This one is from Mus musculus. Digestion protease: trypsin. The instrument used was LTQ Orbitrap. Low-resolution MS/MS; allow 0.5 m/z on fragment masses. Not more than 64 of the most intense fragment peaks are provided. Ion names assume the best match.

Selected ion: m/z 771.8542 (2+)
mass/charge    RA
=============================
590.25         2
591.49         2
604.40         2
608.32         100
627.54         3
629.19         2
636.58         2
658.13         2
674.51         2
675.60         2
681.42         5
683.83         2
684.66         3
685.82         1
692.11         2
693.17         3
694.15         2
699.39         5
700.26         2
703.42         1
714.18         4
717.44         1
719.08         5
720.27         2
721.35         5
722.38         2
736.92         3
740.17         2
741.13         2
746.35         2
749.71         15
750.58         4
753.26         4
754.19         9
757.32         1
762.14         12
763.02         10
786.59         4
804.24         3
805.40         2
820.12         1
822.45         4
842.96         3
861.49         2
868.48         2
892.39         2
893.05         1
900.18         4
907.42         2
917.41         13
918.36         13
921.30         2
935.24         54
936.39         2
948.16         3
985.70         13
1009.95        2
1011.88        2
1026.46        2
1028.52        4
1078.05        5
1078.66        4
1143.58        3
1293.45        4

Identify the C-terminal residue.
Lysine [K].

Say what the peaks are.
m/z 608.32: y5
m/z 721.35: y6 +I
m/z 1028.52: y8 +C(+57.02)F
m/z 1143.58: y9 +D
m/z 935.24: b8
m/z 1293.45: b11 +PC(+57.02)T
m/z 590.25: y5-H2O
m/z 804.24: b7-H2O
m/z 917.41: b8-H2O
m/z 918.36: b8-NH3
m/z 722.38: y6 isotope
m/z 805.40: b7-H2O isotope
m/z 936.39: b8 isotope

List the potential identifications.
GDLNDC(+57.02)FIPC(+57.02)TPK(+6.02)
How sure: 0.99

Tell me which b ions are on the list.
b8 and b11.